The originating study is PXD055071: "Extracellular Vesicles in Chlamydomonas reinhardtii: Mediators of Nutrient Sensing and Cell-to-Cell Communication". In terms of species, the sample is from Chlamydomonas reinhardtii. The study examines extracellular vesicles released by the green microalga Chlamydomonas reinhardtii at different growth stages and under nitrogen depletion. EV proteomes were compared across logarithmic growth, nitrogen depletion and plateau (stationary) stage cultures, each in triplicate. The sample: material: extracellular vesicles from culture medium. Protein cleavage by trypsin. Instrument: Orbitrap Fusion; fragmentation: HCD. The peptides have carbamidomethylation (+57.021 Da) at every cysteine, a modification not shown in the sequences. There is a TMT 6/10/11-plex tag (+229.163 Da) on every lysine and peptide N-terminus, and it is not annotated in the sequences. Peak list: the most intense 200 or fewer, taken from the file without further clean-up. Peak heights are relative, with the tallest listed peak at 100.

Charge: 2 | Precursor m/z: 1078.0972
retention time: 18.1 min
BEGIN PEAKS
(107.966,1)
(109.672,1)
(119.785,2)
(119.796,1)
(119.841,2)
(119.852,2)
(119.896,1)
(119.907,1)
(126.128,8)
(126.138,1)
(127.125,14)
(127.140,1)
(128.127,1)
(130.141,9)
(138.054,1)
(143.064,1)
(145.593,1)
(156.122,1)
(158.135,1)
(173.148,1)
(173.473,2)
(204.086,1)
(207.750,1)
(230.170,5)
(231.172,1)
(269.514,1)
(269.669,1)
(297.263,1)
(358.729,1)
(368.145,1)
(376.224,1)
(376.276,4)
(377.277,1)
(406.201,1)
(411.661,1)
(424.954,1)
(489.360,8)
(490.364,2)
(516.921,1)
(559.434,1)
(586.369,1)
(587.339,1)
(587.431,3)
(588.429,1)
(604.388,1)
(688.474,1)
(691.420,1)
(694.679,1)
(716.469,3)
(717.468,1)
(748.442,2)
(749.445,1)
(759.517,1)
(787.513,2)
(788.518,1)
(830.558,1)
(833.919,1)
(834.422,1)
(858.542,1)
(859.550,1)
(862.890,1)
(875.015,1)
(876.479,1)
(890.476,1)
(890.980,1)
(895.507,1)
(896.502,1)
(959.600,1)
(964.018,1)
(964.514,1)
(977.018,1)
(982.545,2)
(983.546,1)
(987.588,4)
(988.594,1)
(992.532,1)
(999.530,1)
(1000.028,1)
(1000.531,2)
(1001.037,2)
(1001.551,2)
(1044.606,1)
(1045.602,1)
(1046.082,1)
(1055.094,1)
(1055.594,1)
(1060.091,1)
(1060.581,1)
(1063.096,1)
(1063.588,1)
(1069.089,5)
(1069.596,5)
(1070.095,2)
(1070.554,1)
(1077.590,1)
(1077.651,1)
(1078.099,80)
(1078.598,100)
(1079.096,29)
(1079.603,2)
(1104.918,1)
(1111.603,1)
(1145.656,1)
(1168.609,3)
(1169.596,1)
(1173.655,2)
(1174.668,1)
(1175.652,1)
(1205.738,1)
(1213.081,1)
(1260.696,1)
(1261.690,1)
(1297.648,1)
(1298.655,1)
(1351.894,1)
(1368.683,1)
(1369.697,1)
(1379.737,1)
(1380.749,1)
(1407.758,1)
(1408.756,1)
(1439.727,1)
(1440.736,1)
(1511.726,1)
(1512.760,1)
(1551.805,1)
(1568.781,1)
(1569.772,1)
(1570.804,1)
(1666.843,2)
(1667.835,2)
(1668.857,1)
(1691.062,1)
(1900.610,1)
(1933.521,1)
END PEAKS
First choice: KEAAEGESFGSDLK (confidence 0.99)
Mods: only the fixed ones
Chemical formula: C86[13C]12H158N19[15N]3O31
Monoisotopic mass: 2154.1777 Da
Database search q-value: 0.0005
Protein: Fungal lipase-type domain-containing protein (CHLRE_09g390615v5, A0A2K3DE56)
Protein positions: 25-38
Organism: Chlamydomonas reinhardtii
Measured neutral mass: 2154.180 Da
Annotated peaks: precursor++ M+1 = 1078.60, precursor++ = 1078.10, precursor++ M+2 = 1079.10, reporter ion = 127.13, reporter ion = 130.14, y2+ = 489.36, reporter ion = 126.13, precursor-H2O++ M+1 = 1069.60, tag ion = 230.17, precursor-H2O++ = 1069.09, y1+ = 376.28, b5+ = 987.59, b2+ = 716.47, y9+ = 1168.61, b1+ = 587.43, y7+ = 982.55, b7+ = 1173.66, b12+ = 1666.84, y2+ M+1 = 490.36, precursor++ M+3 = 1079.60, b12+ M+1 = 1667.84, y5+ = 748.44, b3+ = 787.51, precursor-H2O++ M+2 = 1070.10, b12++ = 833.92, b4+ = 858.54, b5+ M+1 = 988.59, y12+ = 1439.73, y11+ = 1368.68, y7+ M+1 = 983.55, b12++ M+1 = 834.42, y6+ = 895.51, reporter ion = 128.13, y3+ = 604.39, b8+ = 1260.70, y13+ M+1 = 1569.77, y10+ = 1297.65, b7+ M+1 = 1174.67, b2+ M+1 = 717.47, y4+ = 691.42, y13+ = 1568.78, b8+ M+1 = 1261.69, a5+ = 959.60, a2+ = 688.47, y12+ M+1 = 1440.74, b6+ = 1044.61, b9+ = 1407.76, a1+ = 559.43, b3+ M+1 = 788.52, a7+ = 1145.66, b11+ = 1551.81, y11+ M+1 = 1369.70, a3+ = 759.52, b1+ M+1 = 588.43, b4+ M+1 = 859.55, b9+ M+1 = 1408.76, y1+ M+1 = 377.28, y8+ = 1111.60, y10+ M+1 = 1298.66, b13++ M+1 = 890.98, tag ion M+1 = 231.17, b6+ M+1 = 1045.60, y3-H2O+ = 586.37, y5+ M+1 = 749.45, b13++ = 890.48, b7++ = 587.34